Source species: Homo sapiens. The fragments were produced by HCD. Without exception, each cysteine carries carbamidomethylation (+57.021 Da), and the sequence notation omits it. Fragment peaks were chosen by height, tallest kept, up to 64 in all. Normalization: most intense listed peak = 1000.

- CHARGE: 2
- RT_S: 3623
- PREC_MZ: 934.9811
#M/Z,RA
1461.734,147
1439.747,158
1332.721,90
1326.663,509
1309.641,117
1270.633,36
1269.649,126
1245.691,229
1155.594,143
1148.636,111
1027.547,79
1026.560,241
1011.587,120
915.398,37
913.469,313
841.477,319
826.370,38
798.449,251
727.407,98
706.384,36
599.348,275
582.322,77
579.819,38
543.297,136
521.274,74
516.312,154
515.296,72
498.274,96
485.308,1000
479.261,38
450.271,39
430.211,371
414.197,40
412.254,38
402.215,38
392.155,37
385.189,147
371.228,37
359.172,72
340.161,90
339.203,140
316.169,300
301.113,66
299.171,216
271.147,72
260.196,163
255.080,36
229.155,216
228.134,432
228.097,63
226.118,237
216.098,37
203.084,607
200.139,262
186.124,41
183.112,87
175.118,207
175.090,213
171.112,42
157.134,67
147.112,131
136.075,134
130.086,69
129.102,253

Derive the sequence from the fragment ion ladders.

The precursor's neutral mass is 1867.948 Da, given m/z 934.9811 and charge 2+.

Start at 19.018 (water plus a proton) and follow the y series from the C-terminus:
y1 147.112: +128.094 = K
y2 260.196: +113.084 = L/I
y4 485.308: +225.112 = possibly P + Q (order not shown)
y5 599.348: +114.040 = N
y6 727.407: +128.059 = Q
y7 798.449: +71.042 = A
y8 913.469: +115.020 = D
y9 1026.560: +113.091 = L/I
y10 1155.594: +129.034 = E
y11 1269.649: +114.055 = N
y12 1326.663: +57.014 = G
y13 1439.747: +113.084 = L/I
Last y ion to whole peptide (MH+): 429.21 = a gap, not read here

For the b series, read from the N-terminus and start from a proton (1.007):
b2 203.084: +202.077 = possibly A + M, or D + S, or T + T (order not shown)
b3 316.169: +113.085 = L/I
b4 430.211: +114.042 = N
b5 543.297: +113.086 = L/I

Sequence with mass gaps: {202.077}LNLGNELDAQN{225.112}LK. Read L as L or I.

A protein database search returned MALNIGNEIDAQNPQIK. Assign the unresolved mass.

The gap of 202.077 is MA, calculated 202.078.
The gap of 225.112 is PQ, calculated 225.111.
Peptide mass: 1867.946 Da (calculated).

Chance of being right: 0.99
Identified fragments:
485.31 → y4
203.08 → b2
1326.66 → y12
228.13 → internal-LN
430.21 → b4
913.47 → y8
316.17 → b3
599.35 → y5
200.14 → internal-LN-CO
129.10 → y1-H2O
798.45 → y7
1026.56 → y9
226.12 → internal-PQ
299.17 → internal-ALN
175.09 → a2
260.20 → y2
1439.75 → y13
1155.59 → y10
339.20 → internal-PQI
543.30 → b5
147.11 → y1
1269.65 → y11
1309.64 → y12-NH3
727.41 → y6
340.16 → internal-QNP
582.32 → y5-NH3
130.09 → y1-NH3
301.11 → internal-GNE
171.11 → internal-IG
414.20 → internal-IGNE
412.25 → internal-ALNI
402.22 → a4
826.37 → b8-NH3
371.23 → y3-NH3